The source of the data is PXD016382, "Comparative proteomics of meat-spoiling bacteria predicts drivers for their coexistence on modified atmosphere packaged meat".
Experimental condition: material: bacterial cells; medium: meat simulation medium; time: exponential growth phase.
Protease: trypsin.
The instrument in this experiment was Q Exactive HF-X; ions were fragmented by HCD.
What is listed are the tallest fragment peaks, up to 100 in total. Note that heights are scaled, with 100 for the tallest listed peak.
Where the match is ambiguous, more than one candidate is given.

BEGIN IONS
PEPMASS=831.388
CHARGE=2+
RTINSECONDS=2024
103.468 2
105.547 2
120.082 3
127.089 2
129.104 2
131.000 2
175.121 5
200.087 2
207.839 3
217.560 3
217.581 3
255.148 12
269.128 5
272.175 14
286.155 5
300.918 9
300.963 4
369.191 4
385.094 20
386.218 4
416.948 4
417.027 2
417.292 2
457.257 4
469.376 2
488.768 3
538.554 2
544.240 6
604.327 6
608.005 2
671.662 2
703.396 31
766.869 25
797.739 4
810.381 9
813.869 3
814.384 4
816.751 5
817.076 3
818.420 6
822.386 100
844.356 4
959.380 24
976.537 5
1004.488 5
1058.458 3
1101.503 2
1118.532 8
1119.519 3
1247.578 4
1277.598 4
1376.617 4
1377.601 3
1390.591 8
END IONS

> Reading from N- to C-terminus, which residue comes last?
Arginine (R).

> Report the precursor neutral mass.
Taking the proton mass 1.00728 off the m/z and then multiplying by 2 gives 1660.761 Da.

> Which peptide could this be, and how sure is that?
{"EREENGEDVFANPR": 0.99}

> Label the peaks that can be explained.
- y1, 175.121
- y2, 272.175
- y3, 386.218
- y4, 457.257
- y5, 604.327
- y6, 703.396
- y7, 818.420
- y9, 1004.488
- y10, 1118.532
- y11, 1247.578
- y12, 1376.617
- y13^2, 766.869
- b2, 286.155
- b4, 544.240
- b7, 844.356
- b8, 959.380
- b9, 1058.458
- b12, 1390.591
- y2-NH3, 255.148
- y3-NH3, 369.191
- y10-NH3, 1101.503
- b2-NH3, 269.128
- precursor-H2O^2, 822.386
- immonium F, 120.082

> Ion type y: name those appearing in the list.
y1, y2, y3, y4, y5, y6, y7, y9, y10, y11, y12 and y13.

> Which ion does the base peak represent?
mz=822.386; ion=precursor-H2O^2; description=the whole peptide after loss of water